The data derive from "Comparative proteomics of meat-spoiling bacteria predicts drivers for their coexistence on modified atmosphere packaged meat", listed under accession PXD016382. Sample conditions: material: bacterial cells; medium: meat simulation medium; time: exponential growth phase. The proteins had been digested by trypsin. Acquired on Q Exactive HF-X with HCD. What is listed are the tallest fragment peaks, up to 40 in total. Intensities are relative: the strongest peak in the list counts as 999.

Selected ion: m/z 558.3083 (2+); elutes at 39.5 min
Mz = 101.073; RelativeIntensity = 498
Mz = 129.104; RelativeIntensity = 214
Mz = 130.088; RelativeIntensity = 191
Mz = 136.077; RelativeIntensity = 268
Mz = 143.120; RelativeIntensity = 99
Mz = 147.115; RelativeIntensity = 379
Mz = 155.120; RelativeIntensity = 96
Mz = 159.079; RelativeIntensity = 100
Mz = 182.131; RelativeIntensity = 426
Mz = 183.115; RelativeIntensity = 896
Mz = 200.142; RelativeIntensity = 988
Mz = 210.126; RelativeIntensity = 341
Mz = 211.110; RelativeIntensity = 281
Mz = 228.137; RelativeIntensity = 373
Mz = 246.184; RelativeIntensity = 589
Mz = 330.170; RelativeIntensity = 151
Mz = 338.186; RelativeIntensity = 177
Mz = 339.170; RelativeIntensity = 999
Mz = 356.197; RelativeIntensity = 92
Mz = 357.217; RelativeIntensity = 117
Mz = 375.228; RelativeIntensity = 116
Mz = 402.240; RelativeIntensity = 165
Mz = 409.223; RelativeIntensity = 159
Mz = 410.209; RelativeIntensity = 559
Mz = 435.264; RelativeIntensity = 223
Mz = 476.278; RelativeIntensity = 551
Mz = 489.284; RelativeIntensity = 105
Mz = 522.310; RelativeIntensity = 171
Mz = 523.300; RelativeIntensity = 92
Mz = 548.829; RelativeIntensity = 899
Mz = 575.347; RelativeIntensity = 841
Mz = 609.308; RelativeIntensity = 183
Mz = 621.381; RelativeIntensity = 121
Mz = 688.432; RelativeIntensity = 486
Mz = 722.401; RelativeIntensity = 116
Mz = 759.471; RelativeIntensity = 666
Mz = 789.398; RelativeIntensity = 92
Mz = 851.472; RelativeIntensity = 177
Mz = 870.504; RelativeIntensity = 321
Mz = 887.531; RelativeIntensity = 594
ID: TGAEIEIPASK (45%); or LPESVTNEVK (10%); or other (45%)
Fragment matches (best match):
mz,ion
147.12,y1
402.24,y4
159.08,b2
130.09,y1-NH3